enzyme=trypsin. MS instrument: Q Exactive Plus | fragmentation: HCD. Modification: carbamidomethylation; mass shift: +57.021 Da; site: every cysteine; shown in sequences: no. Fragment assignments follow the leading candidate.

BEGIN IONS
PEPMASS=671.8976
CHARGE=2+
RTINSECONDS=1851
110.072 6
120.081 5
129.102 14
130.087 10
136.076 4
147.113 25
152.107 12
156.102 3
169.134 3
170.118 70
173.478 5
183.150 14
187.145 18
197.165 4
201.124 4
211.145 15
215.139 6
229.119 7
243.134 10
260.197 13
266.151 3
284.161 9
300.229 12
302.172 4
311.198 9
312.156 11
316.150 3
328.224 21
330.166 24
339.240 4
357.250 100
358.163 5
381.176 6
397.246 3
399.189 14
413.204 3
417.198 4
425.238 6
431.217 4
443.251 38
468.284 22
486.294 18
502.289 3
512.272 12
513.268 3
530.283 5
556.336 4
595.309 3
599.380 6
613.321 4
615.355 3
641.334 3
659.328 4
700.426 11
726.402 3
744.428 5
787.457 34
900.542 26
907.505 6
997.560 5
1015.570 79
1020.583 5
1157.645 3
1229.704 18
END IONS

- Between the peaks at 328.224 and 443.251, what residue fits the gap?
  The gap is 115.027, which matches aspartate (D), residue mass 115.027.

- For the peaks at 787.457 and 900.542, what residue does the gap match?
  The gap comes to 113.085. The residue that fits is leucine or isoleucine (L/I), residue mass 113.084.

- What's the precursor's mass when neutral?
  That works out to 1341.781 Da: (m/z − 1.00728) × 2.

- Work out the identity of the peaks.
  y1-H2O (129.102), y1-NH3 (130.087), y1 (147.113), int. PL-CO (183.150), int. TI-CO (187.145), int. LS (201.124), int. PL (211.145), int. TI (215.139), int. DL (229.119), int. IE (243.134), y2 (260.197), int. LST-H2O (284.161), a2 (300.229), int. LST (302.172), b2-NH3 (311.198), int. DLS (316.150), b2 (328.224), int. K[hydroxyisobutyryl]D (330.166), y3-H2O (339.240), y3 (357.250), int. DLST (417.198), b3-H2O (425.238), int. STIE (431.217), b3 (443.251), y4-H2O (468.284), y4 (486.294), int. K[hydroxyisobutyryl]DLS (530.283), b4 (556.336), y5 (599.380), y10++ (615.355), y6 (700.426), b6-H2O (726.402), y7 (787.457), y8 (900.542), y9-H2O (997.560), y9 (1015.570), y10 (1229.704)

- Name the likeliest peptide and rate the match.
  IK[hydroxyisobutyryl]DLSTIEPLK
Estimated confidence: probable
Also possible: none close

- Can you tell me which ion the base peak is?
  m/z 357.250 is assigned as y3, that is, the last 3 residues (PLK), charge 1+.

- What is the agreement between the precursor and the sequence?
  The theoretical value, m/z 671.8950, yields a relative error of +3.8 ppm.

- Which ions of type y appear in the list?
  y1, y2, y3, y4, y5, y6, y7, y8, y9 and y10.